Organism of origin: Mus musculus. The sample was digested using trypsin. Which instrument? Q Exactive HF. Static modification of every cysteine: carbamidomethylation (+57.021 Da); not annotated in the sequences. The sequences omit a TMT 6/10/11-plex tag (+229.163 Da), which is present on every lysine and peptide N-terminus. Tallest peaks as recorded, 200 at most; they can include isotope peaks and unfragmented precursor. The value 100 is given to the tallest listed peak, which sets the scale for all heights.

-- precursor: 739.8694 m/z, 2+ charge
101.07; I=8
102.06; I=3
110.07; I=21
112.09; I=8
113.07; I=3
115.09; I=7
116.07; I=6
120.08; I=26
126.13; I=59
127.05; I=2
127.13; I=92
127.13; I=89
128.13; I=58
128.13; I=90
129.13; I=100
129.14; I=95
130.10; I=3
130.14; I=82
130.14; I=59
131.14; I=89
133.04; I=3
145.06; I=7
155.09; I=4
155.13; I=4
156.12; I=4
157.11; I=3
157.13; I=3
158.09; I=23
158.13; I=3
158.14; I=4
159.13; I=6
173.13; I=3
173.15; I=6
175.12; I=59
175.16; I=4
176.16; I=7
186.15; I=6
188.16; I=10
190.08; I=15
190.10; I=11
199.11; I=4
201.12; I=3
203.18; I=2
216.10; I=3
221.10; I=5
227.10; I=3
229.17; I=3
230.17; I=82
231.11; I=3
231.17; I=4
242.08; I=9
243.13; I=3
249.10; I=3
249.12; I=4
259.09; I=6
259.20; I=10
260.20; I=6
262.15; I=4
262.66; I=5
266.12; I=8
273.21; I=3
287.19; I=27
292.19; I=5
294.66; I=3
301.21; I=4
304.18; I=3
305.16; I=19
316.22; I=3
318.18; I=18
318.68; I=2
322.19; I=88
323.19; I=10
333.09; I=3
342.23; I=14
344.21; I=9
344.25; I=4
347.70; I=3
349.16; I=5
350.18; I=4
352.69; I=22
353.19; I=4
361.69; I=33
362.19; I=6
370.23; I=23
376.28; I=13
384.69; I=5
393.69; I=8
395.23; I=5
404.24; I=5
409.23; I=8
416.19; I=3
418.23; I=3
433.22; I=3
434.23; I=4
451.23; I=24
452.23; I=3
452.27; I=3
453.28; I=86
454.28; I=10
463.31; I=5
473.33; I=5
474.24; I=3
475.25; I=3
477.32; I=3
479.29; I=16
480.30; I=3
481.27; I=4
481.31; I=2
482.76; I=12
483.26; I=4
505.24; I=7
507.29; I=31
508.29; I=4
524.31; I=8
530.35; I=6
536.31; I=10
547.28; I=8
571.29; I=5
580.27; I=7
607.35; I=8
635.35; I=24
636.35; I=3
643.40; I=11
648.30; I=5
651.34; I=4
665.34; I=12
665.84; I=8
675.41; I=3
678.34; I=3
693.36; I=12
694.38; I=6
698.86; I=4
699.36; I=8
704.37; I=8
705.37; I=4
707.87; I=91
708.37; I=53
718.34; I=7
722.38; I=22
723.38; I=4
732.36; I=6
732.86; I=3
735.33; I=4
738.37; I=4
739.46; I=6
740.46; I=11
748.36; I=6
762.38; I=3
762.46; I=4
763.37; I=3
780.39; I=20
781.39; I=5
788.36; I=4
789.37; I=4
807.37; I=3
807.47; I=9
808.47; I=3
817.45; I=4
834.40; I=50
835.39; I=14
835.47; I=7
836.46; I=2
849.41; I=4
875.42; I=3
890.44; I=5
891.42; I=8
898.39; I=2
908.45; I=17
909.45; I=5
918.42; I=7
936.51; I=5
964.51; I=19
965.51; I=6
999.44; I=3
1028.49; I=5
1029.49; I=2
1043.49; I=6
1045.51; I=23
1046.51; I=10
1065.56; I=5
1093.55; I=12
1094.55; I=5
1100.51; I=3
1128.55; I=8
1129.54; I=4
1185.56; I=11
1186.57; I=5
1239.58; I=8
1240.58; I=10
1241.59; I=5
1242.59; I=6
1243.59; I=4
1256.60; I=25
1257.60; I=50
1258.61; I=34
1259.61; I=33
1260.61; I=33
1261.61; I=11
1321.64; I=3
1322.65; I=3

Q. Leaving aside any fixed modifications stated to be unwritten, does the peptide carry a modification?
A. Yes. Mods: oxidation on M2.

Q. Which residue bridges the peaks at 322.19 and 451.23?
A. Gap 129.04: glutamate (E), residue mass 129.04.

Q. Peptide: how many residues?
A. 10 amino acid residues.

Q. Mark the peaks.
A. y1 175.12 | y2 322.19 | y3 451.23 | y4 580.27 | y5 693.36 | y6 780.39 | y7 908.45 | y8 1045.51 | b1 287.19 | b2 434.23 | b3 571.29 | b5^2 393.69 | y1-18 157.11 | y1-17 158.09 | y2-18 304.18 | y2-17 305.16 | y3-18 433.22 | y6-18 762.38 | y6-17 763.37 | y7-18 890.44 | y7-17 891.42 | y9-64 1128.55 | b2-64 370.23 | b3-64 507.29 | b4-64 635.35 | b5-64 722.38 | b5-18^2 384.69 | b6-64 835.47 | b7-64 964.51 | b8-64 1093.55 | a1 259.20 | p-64^2 707.87 | immonium Q 101.07 | immonium E 102.06 | immonium H 110.07 | immonium R-17 112.09 | immonium F 120.08 | cleaved tag 230.17 | tag reporter 126.13 | tag reporter 127.13 | tag reporter 127.13 | tag reporter 128.13 | tag reporter 128.13 | tag reporter 129.13 | tag reporter 129.14 | tag reporter 130.14 | tag reporter 130.14 | tag reporter 131.14 | cleaved tag isotope 231.17 | y2 isotope 323.19 | y3 isotope 452.23 | b3-64 isotope 508.29 | b4-64 isotope 636.35 | p-64^2 isotope 708.37 | b5-64 isotope 723.38 | y6 isotope 781.39 | b6-64 isotope 836.46 | y7 isotope 909.45 | b7-64 isotope 965.51 | y8 isotope 1046.51 | b8-64 isotope 1094.55 | y9-64 isotope 1129.54

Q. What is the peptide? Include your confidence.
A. GM(+15.99)HQSIEEFR - 99%

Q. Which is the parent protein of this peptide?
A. Plectin (Plec, Q9QXS1), residues 705 to 714.

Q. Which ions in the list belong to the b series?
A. b1, b2, b3 and b5.

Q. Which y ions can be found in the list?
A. y1, y2, y3, y4, y5, y6, y7 and y8.